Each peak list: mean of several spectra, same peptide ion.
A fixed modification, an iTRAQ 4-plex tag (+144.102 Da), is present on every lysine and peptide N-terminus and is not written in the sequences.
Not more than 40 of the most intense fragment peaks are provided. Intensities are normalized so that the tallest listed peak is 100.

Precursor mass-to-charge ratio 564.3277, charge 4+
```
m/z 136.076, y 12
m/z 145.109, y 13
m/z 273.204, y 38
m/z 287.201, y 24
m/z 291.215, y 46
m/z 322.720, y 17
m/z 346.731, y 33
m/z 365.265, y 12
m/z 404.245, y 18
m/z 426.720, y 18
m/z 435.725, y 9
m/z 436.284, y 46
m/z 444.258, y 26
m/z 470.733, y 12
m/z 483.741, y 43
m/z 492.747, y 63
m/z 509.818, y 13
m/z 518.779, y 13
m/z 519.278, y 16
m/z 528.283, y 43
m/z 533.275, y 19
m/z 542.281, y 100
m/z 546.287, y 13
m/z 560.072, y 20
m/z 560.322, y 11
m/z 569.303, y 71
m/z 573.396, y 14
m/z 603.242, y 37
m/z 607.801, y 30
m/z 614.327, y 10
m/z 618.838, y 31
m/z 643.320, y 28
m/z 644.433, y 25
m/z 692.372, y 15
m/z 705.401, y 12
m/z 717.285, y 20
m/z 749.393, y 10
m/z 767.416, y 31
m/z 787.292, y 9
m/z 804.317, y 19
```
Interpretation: KGVAINFVTNDDKEK 99%
Modified residues: only the fixed ones | Formula: C89[13C]12H168N24[15N]4O29 | Calculated mass: 2253.2816 Da | Share of listed intensity explained: 46% | Bond coverage: 10 of 14 | Residues the ladder does not order: K1-V3, N10-D11, K13-E14
Ion assignments: 145.109 -> tag ion, 273.204 -> y(1)-H2O, 287.201 -> b(3)^2+, 291.215 -> y(1), 322.720 -> b(4)^2+, 346.731 -> y(3)^2+, 404.245 -> y(4)^2+, 436.284 -> b(6)^2+, 509.818 -> b(7)^2+, 518.779 -> y(6)^2+, 519.278 -> y(6)^2+ iso1, 560.072 -> parent-NH3^4+, 560.322 -> parent-NH3^4+ iso1, 569.303 -> y(7)^2+, 573.396 -> b(3), 618.838 -> y(8)^2+, 644.433 -> b(4), 692.372 -> y(9)^2+, 749.393 -> y(10)^2+

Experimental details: Source organism: Plasmodium falciparum. The spectra were recorded with HCD fragmentation.